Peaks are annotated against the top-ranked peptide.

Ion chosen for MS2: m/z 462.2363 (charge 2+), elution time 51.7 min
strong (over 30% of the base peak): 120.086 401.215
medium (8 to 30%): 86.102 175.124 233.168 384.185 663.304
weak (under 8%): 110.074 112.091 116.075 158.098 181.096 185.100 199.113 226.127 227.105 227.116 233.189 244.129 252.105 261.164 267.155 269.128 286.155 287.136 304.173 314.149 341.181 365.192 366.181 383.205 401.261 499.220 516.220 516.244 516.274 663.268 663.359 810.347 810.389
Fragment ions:
112.091	imm(R-NH3)
158.098	y1-NH3
175.124	y1
199.113	internal PE-CO
227.105	internal PE
233.168	a2
261.164	b2
286.155	y2-H2O
287.136	y2-NH3
304.173	y2
383.205	y3-H2O
384.185	y3-NH3
401.215	y3
499.220	y4-NH3
516.244	y4
663.304	y5
810.389	y6
Candidates:
1. LFFDPER [secure]
Mods: none
Formula: C44H62N10O12
Calculated mass: 922.4549 Da
Protein match: Bifunctional DNA-directed RNA polymerase subunit beta-beta' (rpoBC, O25806)
Location: 400-406
Neutral mass: 922.458 Da
Stretches of unproven order: none

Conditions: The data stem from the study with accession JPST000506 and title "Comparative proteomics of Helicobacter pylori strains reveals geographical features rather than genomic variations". Experimental condition: organism: Helicobacter pylori. Cleaved with trypsin.